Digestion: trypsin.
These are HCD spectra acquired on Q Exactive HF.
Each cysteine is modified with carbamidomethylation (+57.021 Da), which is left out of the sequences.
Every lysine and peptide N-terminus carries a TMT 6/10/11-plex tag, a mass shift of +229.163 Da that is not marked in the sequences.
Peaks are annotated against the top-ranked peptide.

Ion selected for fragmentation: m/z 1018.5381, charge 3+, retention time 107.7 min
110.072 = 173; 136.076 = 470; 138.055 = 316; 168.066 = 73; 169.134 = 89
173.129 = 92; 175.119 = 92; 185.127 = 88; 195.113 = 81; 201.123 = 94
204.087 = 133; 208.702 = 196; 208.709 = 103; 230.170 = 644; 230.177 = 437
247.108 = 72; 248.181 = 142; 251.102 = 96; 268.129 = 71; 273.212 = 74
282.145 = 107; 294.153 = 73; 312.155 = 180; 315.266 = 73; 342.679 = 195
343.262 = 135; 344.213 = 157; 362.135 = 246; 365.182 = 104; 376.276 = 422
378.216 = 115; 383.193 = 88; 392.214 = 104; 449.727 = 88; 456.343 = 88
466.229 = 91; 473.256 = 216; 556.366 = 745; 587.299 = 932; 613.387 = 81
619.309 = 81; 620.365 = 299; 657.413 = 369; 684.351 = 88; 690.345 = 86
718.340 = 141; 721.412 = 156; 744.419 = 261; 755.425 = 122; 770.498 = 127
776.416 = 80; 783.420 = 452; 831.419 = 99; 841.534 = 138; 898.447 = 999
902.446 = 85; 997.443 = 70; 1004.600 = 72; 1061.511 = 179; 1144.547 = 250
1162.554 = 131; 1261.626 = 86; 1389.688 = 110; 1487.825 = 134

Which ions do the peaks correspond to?
376.276 [y1] | 620.365 [y3] | 721.412 [y4] | 776.416 [y12^2] | 344.213 [b1] | 473.256 [b2] | 587.299 [b3] | 684.351 [b4] | 783.420 [b5] | 898.447 [b6] | 1061.511 [b7] | 1162.554 [b8] | 1261.626 [b9] | 1389.688 [b10] | 556.366 [y3-CH4SO] | 657.413 [y4-CH4SO] | 770.498 [y5-CH4SO] | 841.534 [y6-CH4SO] | 1004.600 [y7-CH4SO] | 1487.825 [y12-CH4SO] | 744.419 [y12-CH4SO^2] | 1144.547 [b8-H2O] | 755.425 [a5] | 173.129 [TV-CO internal] | 185.127 [AI internal] | 195.113 [PP internal] | 201.123 [TV internal] | 282.145 [PPS internal] | 312.155 [PVD internal] | 383.193 [PPST internal] | 136.076 [immonium Y] | 230.170 [whole tag]

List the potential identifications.
NENPVDYTVQIPPSTTYAITPM[Oxidation]K
Assignment confidence: firm, 99%

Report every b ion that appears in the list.
b1, b2, b3, b4, b5, b6, b7, b8, b9 and b10.

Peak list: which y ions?
y1, y3, y4 and y12.

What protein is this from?
Interleukin enhancer-binding factor 3 (ILF3, Q12906), residues 349 to 371.

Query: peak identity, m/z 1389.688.
m/z 1389.688 represents b10, namely the first 10 residues (NENPVDYTVQ), charge 1+.